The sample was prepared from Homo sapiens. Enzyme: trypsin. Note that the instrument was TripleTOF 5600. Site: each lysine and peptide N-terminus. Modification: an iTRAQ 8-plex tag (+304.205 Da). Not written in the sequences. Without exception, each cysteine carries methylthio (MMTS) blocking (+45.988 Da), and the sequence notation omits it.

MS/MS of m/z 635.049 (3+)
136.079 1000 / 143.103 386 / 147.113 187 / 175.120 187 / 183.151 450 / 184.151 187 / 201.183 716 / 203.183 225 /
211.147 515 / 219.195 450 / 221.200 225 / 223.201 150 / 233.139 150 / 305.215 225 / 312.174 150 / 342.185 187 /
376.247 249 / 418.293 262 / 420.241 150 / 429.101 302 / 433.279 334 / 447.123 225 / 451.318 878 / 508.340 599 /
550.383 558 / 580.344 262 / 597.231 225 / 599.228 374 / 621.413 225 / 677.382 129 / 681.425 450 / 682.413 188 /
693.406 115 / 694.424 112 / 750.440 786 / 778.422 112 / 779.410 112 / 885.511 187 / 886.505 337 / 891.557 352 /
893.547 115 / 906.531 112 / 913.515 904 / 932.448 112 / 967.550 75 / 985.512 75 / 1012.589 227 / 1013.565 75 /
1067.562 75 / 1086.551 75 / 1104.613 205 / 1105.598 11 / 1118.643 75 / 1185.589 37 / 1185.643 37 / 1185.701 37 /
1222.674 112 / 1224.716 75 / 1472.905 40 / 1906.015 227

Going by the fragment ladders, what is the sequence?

The precursor has m/z 635.049 and charge 3+, which gives a neutral mass of 1902.125 Da.

y ladder, read from the C-terminal end, beginning with water plus a proton (19.018):
y1 451.318: +432.300 = K(+304.21)
y2 550.383: +99.065 = V
y3 681.425: +131.042 = M
y5 891.557: +210.132 = possibly L/I + P (order not shown)
Remaining mass between the last y ion and MH+: 1011.58 = a gap, not read here

b-ion ladder, read starting at the N-terminus, from a single proton (1.007):
b1 433.279: +432.272 = Q with the terminal +304.21
b2 580.344: +147.065 = F
b4 750.440: +170.096 = possibly A + V, or G + L/I (order not shown)
b5 913.515: +163.075 = Y
b6 1012.589: +99.074 = V

So far the sequence reads QF{170.096}YV{210.132}MVK, with masses in place of the unread parts.

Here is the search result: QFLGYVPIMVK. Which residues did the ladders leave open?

Gap 170.096 -> LG (170.106)
Gap 210.132 -> PI (210.137)
The whole peptide comes to 1902.126 Da, against 1902.125 measured.

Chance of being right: 0.99
Interpreted peaks: int PIM = 342.185; b1 = 433.279; y1 = 451.318; y2 = 550.383; b2 = 580.344; y3 = 681.425; b4 = 750.440; a5 = 885.511; y5 = 891.557; b5 = 913.515; b6 = 1012.589